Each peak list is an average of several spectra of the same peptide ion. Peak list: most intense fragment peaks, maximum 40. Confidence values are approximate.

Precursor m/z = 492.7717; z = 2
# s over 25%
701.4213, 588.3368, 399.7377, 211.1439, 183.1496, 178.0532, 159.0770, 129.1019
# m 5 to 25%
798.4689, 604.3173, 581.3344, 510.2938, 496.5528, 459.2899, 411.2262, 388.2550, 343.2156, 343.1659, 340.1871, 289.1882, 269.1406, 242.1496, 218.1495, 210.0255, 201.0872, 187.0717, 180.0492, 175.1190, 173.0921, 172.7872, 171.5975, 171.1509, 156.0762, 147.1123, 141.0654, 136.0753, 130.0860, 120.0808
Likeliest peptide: DAPLEAVAAK
Confidence: 99%
Modified residues: none | Theoretical neutral mass: 983.5288 Da | Share of listed intensity explained: 67% | Bond coverage: 8 of 9 | Residues the ladder does not order: D1-A2
Peak labels:
147.1123 → y1+
218.1495 → y2+
289.1882 → y3+
388.2550 → y4+
459.2899 → y5+
588.3368 → y6+
701.4213 → y7+
798.4689 → y8+
399.7377 → y8++
187.0717 → b2+
129.1019 → y1-H2O+
130.0860 → y1-NH3+
159.0770 → a2+
173.0921 → EA-CO internal
183.1496 → PL-CO internal
201.0872 → EA internal
211.1439 → PL internal
242.1496 → AVA internal
340.1871 → PLE internal
411.2262 → APLE internal
510.2938 → PLEAV internal
581.3344 → PLEAVA internal

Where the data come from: Species: Homo sapiens. Fragment ions were generated by HCD.